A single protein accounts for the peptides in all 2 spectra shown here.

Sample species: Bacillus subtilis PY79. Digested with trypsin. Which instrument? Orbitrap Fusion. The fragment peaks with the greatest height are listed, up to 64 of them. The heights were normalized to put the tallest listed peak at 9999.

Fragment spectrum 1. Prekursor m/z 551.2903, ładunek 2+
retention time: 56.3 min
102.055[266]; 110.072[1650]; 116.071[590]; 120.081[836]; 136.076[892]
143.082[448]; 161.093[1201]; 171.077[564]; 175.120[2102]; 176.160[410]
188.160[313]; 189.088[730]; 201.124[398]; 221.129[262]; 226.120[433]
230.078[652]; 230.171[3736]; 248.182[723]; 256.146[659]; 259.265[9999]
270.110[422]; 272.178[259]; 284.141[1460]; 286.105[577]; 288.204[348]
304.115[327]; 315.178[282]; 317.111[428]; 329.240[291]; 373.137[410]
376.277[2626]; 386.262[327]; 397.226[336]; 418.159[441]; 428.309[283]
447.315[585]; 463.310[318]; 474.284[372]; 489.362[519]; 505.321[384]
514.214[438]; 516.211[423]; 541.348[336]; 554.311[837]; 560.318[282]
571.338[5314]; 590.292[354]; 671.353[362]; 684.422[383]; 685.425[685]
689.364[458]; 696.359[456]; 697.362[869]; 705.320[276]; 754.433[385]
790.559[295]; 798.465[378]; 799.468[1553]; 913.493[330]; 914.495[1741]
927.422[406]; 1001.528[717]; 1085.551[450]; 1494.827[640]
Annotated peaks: 161.093 a2, 171.077 b2-H2O, 175.120 y1, 189.088 b2, 286.105 b3-H2O, 288.204 y2, 304.115 b3, 317.111 SDN internal, 397.226 IPW internal, 418.159 b4, 474.284 y3, 514.214 b5-NH3, 554.311 y4-NH3, 571.338 y4, 684.422 y5, 798.465 y6, 913.493 y7
Interpretation: TSDNIPWLR, 0.99

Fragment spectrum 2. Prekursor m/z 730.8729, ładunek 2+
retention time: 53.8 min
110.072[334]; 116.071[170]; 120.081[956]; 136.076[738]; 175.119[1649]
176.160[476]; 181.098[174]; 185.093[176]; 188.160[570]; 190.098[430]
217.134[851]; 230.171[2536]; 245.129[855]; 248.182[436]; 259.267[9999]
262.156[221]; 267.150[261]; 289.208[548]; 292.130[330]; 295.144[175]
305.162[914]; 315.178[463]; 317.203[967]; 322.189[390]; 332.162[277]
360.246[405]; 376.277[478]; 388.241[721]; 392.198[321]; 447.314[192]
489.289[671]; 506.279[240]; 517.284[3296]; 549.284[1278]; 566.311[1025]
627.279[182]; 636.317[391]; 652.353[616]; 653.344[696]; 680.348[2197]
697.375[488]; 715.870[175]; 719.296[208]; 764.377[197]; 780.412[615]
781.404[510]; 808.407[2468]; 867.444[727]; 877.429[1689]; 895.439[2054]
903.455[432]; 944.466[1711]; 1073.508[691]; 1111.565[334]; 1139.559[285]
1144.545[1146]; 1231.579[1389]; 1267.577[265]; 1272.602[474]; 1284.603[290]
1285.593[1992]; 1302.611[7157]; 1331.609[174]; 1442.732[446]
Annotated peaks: 120.081 F immonium, 136.076 Y immonium, 175.119 y1, 185.093 SP internal, 217.134 PF-CO internal, 230.171 whole tag, 245.129 PF internal, 267.150 FF-CO internal, 289.208 a1, 292.130 YQ internal, 295.144 FF internal, 305.162 y2-NH3, 317.203 b1, 322.189 y2, 332.162 SPF internal, 360.246 a2, 388.241 b2, 392.198 PFF internal, 489.289 a3, 517.284 b3, 549.284 y4-NH3, 566.311 y4, 636.317 y5-NH3, 652.353 a4, 653.344 y5, 680.348 b4, 764.377 y6-NH3, 780.412 a5, 781.404 y6, 808.407 b5, 867.444 a6, 877.429 b6-H2O, 895.439 b6, 944.466 y7, 1073.508 y8, 1111.565 a8, 1139.559 b8, 1144.545 y9
Interpretation: [TMT6plex]-SAEYQSPFFR, 0.99

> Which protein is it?
Putative sporulation-specific glycosylase YdhD (ydhD, O05495).

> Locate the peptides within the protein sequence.
TSDNIPWLR (248-256), SAEYQSPFFR (352-361).

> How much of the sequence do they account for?
Coverage: 19 of 420 residues, 5%.